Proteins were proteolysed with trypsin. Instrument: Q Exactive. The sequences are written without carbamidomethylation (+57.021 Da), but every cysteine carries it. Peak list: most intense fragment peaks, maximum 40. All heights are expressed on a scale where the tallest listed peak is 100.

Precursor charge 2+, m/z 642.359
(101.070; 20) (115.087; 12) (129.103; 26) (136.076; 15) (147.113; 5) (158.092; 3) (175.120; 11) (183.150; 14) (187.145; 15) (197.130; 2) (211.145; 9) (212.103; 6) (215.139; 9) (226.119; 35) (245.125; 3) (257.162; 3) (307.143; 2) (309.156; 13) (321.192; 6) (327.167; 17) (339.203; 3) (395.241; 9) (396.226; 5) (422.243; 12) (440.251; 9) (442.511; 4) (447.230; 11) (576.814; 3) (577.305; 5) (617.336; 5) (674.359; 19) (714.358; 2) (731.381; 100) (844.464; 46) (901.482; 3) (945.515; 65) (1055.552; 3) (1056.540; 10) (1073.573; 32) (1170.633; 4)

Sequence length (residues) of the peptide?
The peptide is 13 residues long.

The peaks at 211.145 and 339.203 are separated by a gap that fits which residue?
They sit 128.058 apart, and that matches glutamine (Q) (residue mass 128.059).

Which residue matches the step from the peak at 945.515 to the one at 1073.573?
A residue mass of 128.059, that of glutamine (Q), matches the observed gap of 128.058.

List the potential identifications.
LPQTIGGGIGQSR
Confidence: 0.99

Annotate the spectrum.
175.120 y1
447.230 y4
617.336 y6
674.359 y7
731.381 y8
844.464 y9
945.515 y10
1073.573 y11
1170.633 y12
211.145 b2
339.203 b3
440.251 b4
158.092 y1-NH3
245.125 y2-NH3
714.358 y8-NH3
1055.552 y11-H2O
1056.540 y11-NH3
576.814 y12-H2O++
577.305 y12-NH3++
321.192 b3-H2O
422.243 b4-H2O
183.150 a2
187.145 internal-TI-CO
197.130 internal-TI-H2O
215.139 internal-TI
226.119 internal-PQ
309.156 internal-PQT-H2O
327.167 internal-PQT
101.070 immonium Q

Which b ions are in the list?
b2, b3 and b4.

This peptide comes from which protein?
Aspartate--ammonia ligase (asnA, A0AAE6IU00, Treponema phagedenis), residues 298 to 310; the same sequence is also encoded elsewhere (other genes: 1).